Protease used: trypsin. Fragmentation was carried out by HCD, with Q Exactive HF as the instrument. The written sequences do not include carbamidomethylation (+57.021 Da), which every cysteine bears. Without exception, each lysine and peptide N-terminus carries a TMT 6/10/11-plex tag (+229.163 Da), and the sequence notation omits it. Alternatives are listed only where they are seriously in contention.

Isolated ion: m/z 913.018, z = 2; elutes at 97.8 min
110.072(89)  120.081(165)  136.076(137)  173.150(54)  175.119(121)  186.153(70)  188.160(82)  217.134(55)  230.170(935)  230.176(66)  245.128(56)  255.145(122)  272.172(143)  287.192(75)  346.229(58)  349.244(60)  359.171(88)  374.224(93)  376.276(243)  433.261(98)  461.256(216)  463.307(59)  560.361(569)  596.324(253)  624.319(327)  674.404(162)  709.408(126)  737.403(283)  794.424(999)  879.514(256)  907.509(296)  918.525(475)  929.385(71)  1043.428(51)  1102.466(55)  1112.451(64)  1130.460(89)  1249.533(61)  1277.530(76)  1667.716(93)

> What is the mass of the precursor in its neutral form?
The calculation (m/z − 1.00728) × 2 returns 1824.021 Da.

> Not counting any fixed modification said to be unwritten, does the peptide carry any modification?
No, there is none to report.

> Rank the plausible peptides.
GSSYLGIPFNPSK (prob. 99%)

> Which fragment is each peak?
794.424 → b(6)
230.170 → intact tag
560.361 → y(3)
918.525 → y(6)
624.319 → b(4)
907.509 → b(7)
737.403 → b(5)
879.514 → a(7)
596.324 → a(4)
376.276 → y(1)
461.256 → b(3)
120.081 → Imm-F
674.404 → y(4)
136.076 → Imm-Y
709.408 → a(5)
433.261 → a(3)
374.224 → b(2)
359.171 → internal PFN
287.192 → b(1)
463.307 → y(2)
346.229 → a(2)
245.128 → internal PF
217.134 → internal PF-28

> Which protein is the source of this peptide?
Geranylgeranyl transferase type-1 subunit beta (PGGT1B, P53609), residues 97 to 109.

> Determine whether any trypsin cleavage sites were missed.
None present.

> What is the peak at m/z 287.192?
The peak at m/z 287.192 belongs to b(1), i.e. the first residue (G), charge 1+.